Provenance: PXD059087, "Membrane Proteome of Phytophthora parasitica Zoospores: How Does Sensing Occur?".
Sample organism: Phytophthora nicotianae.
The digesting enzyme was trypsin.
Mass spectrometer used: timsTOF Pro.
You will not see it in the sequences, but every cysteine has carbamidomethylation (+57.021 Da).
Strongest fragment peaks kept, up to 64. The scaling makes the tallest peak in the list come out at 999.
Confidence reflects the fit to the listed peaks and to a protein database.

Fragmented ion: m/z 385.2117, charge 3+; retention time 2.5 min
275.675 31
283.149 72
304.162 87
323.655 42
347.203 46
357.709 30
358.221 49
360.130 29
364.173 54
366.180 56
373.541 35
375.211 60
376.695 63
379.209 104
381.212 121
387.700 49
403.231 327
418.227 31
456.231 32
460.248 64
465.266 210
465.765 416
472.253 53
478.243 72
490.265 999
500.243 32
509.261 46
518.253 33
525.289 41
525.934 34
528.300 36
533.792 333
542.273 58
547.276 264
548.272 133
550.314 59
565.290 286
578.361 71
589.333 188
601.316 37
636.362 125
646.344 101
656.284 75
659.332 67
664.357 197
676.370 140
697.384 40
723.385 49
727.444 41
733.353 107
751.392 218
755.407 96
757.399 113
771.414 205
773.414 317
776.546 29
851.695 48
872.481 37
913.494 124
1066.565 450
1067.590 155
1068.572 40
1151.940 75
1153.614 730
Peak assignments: y2 at 304.162; y3 at 403.231; y4 at 490.265; y5 at 589.333; y6 at 676.370; y7 at 773.414; y8++ at 465.266; y9 at 1066.565; y9++ at 533.792; b4 at 478.243; b5 at 565.290; b5++ at 283.149; b6 at 664.357; b7 at 751.392; y4-H2O at 472.253; y6-NH3 at 659.332; y7-H2O at 755.407; y9-NH3++ at 525.289; b3-NH3 at 364.173; b4-H2O at 460.248; b5-H2O at 547.276; b6-H2O at 646.344; a6 at 636.362; parent-H2O+++ at 379.209; parent at 1153.614
Best match: SHRPSVSVER
Assignment confidence: very strong, 99%
Modified residues: none; Formula: C47H80N18O16; Theoretical neutral mass: 1152.6000 Da; Precursor mass error: +11.5 ppm; Bond coverage: 8 of 9; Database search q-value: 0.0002; Precursor neutral mass: 1152.613 Da; Order taken from the database: E9-R10